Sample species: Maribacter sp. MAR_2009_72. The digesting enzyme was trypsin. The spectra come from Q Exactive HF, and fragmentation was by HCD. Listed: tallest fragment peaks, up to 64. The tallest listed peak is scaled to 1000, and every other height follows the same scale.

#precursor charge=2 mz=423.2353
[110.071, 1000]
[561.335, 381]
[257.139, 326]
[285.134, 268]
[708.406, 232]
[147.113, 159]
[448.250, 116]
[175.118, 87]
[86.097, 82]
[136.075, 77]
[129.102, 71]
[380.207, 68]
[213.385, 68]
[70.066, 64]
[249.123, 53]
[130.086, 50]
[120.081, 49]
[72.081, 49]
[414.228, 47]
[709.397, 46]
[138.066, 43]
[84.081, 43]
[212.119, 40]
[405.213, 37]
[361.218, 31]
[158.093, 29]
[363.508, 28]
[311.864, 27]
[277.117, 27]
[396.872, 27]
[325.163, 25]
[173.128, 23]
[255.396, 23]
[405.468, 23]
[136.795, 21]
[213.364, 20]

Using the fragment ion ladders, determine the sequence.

Converting the precursor at m/z 423.2353 (2+) to neutral mass gives 844.456 Da.

y series read C-terminus first; origin at water plus a proton (19.018):
y1 175.118: +156.100 = R
y3 361.218: +186.100 = a gap, perhaps S + V
y4 448.250: +87.032 = S
y5 561.335: +113.085 = L/I
y6 708.406: +147.071 = F
Gap from the last y ion to MH+: 137.06 = H

Result: HFLS[186.100 Da]R, incomplete where a mass is shown. Any L could be I.

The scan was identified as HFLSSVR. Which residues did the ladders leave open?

SV accounts for the 186.100 gap (calc. 186.100).
Whole peptide: calculated 844.456 Da, measured 844.456.

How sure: very high
Fragment annotation: imm H (110.071); y5 (561.335); a2 (257.139); b2 (285.134); y6 (708.406); y4 (448.250); y1 (175.118); imm L/I (86.097); b3-H2O (380.207); imm F (120.081); imm V (72.081); precursor-H2O++ (414.228); y3 (361.218); y1-NH3 (158.093)